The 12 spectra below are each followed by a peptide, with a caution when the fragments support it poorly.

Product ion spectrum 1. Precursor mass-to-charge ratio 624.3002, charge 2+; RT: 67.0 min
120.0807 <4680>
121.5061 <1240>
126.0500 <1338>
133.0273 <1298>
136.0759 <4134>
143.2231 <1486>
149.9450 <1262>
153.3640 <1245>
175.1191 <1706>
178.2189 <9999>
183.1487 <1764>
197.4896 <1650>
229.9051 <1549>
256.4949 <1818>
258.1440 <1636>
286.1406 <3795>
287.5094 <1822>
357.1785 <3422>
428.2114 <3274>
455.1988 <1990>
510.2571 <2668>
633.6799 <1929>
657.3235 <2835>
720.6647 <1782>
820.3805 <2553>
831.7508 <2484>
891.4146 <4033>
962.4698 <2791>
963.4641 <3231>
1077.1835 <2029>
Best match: [Formyl]-SGLAAYFFMGR (85%)
Formula: C58H82N14O15S
Calculated monoisotopic mass: 1246.5805 Da
Explained intensity: 48%
Backbone bonds with an ion: 6 of 10
Species: Homo sapiens
Assignments:
120.0807 imm. F
136.0759 imm. Y
175.1191 y1
258.1440 a3
286.1406 b3
357.1785 b4
428.2114 b5
510.2571 y4
657.3235 y5
820.3805 y6
891.4146 y7
962.4698 y8

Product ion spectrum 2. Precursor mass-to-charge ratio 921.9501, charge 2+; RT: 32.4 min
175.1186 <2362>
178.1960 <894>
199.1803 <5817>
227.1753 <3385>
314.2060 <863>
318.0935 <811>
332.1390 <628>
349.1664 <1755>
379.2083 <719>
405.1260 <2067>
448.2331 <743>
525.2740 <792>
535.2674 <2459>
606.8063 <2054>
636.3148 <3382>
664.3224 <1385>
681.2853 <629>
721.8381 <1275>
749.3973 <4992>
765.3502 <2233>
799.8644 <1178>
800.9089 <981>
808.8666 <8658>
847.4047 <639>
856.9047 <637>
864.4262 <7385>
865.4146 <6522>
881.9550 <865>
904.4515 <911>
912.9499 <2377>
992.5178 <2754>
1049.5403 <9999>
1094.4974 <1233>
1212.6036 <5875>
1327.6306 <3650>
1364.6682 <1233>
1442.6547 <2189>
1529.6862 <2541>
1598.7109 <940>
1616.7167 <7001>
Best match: not identified

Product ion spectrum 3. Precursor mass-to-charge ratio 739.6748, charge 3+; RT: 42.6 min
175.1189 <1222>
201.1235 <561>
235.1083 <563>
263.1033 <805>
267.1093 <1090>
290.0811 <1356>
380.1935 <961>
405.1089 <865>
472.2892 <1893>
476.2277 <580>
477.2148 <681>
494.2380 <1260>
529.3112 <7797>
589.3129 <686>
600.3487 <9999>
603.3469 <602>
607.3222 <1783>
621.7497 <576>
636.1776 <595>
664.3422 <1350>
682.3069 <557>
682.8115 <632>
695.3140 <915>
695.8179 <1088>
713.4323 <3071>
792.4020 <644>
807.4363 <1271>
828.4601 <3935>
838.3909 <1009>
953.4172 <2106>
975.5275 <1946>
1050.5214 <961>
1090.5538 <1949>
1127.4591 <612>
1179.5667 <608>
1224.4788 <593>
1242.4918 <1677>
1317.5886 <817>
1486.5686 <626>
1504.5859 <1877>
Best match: EHINLGC[Carbamidomethyl]D[Carbamidomethyl]MDFDIAGPSIR (55%) / EHINLGC[Carbamidomethyl]DM[Carbamidomethyl]DFDIAGPSIR (20%)
Assignments (first sequence):
175.1189 y1
201.1235 int SI
235.1083 int DF-CO
263.1033 int DF
267.1093 b2
380.1935 b3
472.2892 y4
476.2277 b4-H2O
477.2148 b4-NH3
494.2380 b4
529.3112 y5
589.3129 b5-H2O
600.3487 y6
607.3222 b5
621.7497 b10 2+
664.3422 b6
713.4323 y7
828.4601 y8
975.5275 y9
1090.5538 y10
1127.4591 b9
1224.4788 b10-H2O
1242.4918 b10
1486.5686 b12-H2O
1504.5859 b12

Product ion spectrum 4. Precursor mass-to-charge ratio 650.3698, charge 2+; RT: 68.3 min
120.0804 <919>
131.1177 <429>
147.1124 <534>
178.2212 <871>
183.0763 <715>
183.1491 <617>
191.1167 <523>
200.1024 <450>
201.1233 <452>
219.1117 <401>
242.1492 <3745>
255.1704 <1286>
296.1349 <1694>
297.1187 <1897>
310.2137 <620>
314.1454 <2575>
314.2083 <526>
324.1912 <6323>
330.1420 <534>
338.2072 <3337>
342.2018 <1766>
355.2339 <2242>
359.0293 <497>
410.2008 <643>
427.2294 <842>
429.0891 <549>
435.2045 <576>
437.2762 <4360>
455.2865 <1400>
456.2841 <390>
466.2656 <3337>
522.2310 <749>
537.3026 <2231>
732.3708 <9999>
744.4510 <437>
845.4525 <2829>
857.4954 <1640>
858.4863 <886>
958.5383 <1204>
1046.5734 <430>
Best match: [Formyl]-LLSLLPLSC[Carbamidomethyl]QK (90%)
Formula: C58H102N14O17S
Calculated monoisotopic mass: 1298.7268 Da
Explained intensity: 49%
Backbone bonds with an ion: 7 of 10
Species: Homo sapiens
Assignments:
147.1124 y1
201.1233 int LS
255.1704 b2
314.2083 a3
324.1912 b3-H2O
342.2018 b3
435.2045 y3
437.2762 b4-H2O
455.2865 b4
522.2310 y4
732.3708 y6
845.4525 y7
958.5383 y8

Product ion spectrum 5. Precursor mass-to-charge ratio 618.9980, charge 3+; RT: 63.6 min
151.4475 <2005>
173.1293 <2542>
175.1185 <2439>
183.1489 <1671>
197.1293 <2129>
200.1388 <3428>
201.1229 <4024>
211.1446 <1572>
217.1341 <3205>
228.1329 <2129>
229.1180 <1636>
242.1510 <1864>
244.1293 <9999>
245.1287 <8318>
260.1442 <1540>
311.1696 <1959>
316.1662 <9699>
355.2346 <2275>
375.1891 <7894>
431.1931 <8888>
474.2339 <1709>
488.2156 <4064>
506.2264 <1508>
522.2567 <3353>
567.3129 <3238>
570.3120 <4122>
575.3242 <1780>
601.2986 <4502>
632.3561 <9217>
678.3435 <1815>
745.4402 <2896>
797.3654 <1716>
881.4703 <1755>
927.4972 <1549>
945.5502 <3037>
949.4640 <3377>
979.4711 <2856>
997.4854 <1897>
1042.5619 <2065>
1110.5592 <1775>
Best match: DFSHPNVLSLLGIC[Propionamide]LR (40%)
Assignments:
175.1185 y1
311.1696 int PNV
575.3242 y4
632.3561 y5
745.4402 y6
797.3654 b7
945.5502 y8
979.4711 b9-H2O
997.4854 b9
1110.5592 b10

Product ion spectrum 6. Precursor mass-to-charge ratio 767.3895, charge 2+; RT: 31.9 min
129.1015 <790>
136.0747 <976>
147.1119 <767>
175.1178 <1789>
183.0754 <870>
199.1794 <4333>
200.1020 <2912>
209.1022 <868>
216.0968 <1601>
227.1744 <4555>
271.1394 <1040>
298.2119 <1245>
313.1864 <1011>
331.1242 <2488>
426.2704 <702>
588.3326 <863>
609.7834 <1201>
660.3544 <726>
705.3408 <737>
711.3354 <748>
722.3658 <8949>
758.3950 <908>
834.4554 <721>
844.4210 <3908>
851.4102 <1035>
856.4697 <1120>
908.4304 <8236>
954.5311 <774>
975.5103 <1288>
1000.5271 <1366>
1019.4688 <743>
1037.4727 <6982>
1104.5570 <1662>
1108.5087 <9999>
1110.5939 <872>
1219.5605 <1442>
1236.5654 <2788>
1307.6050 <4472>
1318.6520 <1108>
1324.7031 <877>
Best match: LLAQAEGEPC[Propionamide]YIR (70%)
Assignments:
136.0747 imm. Y
175.1178 y1
199.1794 a2
200.1020 int AQ
227.1744 b2
271.1394 int AQA
298.2119 b3
313.1864 int LAQ
426.2704 b4
609.7834 y10-H2O 2+
705.3408 y5-NH3
722.3658 y5
851.4102 y6
908.4304 y7
1019.4688 y8-H2O
1037.4727 y8
1108.5087 y9
1236.5654 y10
1307.6050 y11

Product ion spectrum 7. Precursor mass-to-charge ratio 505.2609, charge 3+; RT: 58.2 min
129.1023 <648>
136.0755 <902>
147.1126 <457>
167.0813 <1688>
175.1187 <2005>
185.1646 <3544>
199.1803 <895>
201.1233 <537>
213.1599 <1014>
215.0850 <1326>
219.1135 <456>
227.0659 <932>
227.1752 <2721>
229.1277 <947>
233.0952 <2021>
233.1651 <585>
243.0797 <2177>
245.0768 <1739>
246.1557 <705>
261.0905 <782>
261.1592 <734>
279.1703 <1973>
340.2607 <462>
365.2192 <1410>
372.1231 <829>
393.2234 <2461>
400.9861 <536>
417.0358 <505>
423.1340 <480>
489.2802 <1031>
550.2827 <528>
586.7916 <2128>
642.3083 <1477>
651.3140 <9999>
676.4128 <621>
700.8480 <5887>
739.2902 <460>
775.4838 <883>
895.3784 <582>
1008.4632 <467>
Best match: IVEMEDVGLLFAR + a sodium ion in place of a proton (+21.982 Da) (site open) (90%)
Species: Homo sapiens
Assignments:
175.1187 y1
185.1646 a2
199.1803 int LL-CO
213.1599 b2
219.1135 int FA
227.1752 int LL
229.1277 y2-NH3
233.0952 int EM-CO
233.1651 int LF-CO
243.0797 int EM-H2O
246.1557 y2
261.0905 int EM
261.1592 int LF
393.2234 y3
489.2802 y4-NH3
586.7916 y10 2+
642.3083 y11-H2O 2+
651.3140 y11 2+
676.4128 y6
700.8480 y12 2+
739.2902 b6
775.4838 y7
895.3784 b8
1008.4632 b9

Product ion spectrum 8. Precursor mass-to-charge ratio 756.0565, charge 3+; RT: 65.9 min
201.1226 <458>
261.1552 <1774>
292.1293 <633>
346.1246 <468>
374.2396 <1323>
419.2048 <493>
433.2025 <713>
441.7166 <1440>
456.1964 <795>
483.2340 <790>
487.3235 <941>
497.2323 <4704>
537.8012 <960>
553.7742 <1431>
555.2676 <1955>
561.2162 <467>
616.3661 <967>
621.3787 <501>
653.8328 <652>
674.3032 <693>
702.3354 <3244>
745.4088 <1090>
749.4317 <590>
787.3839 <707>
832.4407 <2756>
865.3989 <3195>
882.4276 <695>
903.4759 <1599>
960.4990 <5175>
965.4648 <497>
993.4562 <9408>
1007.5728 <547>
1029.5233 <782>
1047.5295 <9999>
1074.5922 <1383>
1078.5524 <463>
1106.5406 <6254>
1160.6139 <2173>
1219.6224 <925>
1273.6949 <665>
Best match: NFH[Carbamidomethyl]VFYQLLSGASEELLNK (60%) / [Carbamidomethyl]-NFHVFYQLLSGASEELLNK (10%)
Assignments (first sequence):
201.1226 int LS
261.1552 y2
292.1293 int YQ
346.1246 int SEE
374.2396 y3
433.2025 b6 2+
456.1964 b3
487.3235 y4
497.2323 b7 2+
553.7742 b8 2+
555.2676 b4
616.3661 y5
653.8328 b10 2+
702.3354 b5
745.4088 y6
832.4407 y7
865.3989 b6
903.4759 y8
960.4990 y9
965.4648 a7
993.4562 b7
1029.5233 y10-H2O
1047.5295 y10
1078.5524 a8
1106.5406 b8
1160.6139 y11
1219.6224 b9
1273.6949 y12

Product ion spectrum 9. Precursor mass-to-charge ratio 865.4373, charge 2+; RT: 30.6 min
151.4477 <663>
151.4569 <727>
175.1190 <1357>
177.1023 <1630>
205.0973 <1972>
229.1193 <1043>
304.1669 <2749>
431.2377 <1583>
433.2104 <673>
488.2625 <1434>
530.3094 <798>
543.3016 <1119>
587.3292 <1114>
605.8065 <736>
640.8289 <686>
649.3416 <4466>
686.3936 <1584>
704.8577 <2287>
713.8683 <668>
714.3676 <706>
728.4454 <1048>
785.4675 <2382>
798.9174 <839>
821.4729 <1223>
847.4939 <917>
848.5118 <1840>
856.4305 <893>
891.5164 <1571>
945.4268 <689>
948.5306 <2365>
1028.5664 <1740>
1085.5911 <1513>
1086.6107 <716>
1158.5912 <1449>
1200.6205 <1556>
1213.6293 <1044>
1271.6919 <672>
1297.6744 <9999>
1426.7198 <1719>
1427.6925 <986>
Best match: unidentified

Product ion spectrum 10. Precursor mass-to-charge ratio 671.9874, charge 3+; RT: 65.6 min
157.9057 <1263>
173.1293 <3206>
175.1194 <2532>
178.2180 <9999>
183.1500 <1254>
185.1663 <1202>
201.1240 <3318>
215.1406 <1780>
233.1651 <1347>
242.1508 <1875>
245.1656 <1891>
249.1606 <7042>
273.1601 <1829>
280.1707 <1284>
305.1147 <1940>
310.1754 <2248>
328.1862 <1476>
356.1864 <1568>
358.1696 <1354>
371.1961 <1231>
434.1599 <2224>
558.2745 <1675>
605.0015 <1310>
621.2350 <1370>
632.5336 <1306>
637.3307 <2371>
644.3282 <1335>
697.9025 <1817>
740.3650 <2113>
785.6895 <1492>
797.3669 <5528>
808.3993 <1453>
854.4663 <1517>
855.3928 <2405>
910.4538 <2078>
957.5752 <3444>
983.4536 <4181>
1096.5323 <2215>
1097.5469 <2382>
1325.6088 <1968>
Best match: TVEDIMTQLQDC[Propionamide]FMIR (70%)
Assignments:
173.1293 a2
175.1194 y1
201.1240 b2
558.2745 b5
740.3650 y5
855.3928 y6
983.4536 y7
1096.5323 y8
1325.6088 y10

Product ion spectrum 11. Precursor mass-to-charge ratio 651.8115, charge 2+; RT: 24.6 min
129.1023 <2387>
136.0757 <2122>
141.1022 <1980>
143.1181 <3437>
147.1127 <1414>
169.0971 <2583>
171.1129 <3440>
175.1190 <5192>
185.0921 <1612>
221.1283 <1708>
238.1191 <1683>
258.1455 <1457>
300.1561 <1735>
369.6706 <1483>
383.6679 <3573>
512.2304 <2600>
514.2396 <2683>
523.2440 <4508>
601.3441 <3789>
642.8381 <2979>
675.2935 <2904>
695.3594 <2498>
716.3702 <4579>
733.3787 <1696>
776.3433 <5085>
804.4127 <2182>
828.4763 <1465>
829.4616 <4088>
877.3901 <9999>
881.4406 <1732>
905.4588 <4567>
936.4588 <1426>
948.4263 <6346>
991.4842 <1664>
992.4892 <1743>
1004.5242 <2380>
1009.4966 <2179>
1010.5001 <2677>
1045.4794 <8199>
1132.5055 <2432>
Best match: GLSPATTYYC[Propionamide]R (75%)
Assignments:
136.0757 imm. Y
141.1022 int PA-CO
143.1181 a2
169.0971 int PA
171.1129 b2
175.1190 y1
185.0921 int SP
258.1455 b3
512.2304 y3
514.2396 y8-H2O 2+
523.2440 y8 2+
675.2935 y4
776.3433 y5
877.3901 y6
948.4263 y7
1045.4794 y8
1132.5055 y9

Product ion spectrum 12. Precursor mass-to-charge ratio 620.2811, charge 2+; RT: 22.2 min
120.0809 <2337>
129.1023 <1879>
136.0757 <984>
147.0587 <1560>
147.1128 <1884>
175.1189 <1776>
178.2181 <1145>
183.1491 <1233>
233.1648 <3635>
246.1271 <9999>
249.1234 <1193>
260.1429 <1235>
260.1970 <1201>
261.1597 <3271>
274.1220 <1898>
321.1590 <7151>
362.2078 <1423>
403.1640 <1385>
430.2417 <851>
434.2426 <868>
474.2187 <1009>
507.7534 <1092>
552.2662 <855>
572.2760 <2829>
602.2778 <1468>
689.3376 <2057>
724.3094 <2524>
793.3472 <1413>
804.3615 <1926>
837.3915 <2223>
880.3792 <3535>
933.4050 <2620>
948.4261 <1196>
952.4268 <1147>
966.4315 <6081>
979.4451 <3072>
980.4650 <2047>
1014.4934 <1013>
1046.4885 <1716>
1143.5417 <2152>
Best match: C[Carbamidomethyl]IELC[Propionamide]C[Carbamidomethyl]GSVK (35%)
Assignments:
129.1023 y1-H2O
147.1128 y1
246.1271 a2
274.1220 b2
403.1640 b3
724.3094 y6
837.3915 y7
948.4261 y8-H2O
966.4315 y8

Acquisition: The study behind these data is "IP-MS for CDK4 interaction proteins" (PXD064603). The analysed material came from Homo sapiens. Flag immunoprecipitation-mass spectrometry was used to find proteins that interact with CDK4, seeking deubiquitinases that control CDK4 stability. HEK-293T cells were transfected with Flag-tagged CDK4 or an empty Flag vector and the anti-Flag pull-downs were compared. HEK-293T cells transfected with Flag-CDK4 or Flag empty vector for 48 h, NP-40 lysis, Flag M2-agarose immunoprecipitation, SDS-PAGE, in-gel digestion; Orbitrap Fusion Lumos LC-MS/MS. Experimental condition: strain: HEK-293T; material: cells; genotype: Flag empty vector; treatment: anti-Flag immunoprecipitation; time: 48 h after transfection; extract: Flag M2-agarose pull-down, SDS-PAGE. Enzymatic digestion was performed using trypsin. Spectra were acquired by HCD fragmentation; the instrument was Orbitrap Fusion Lumos.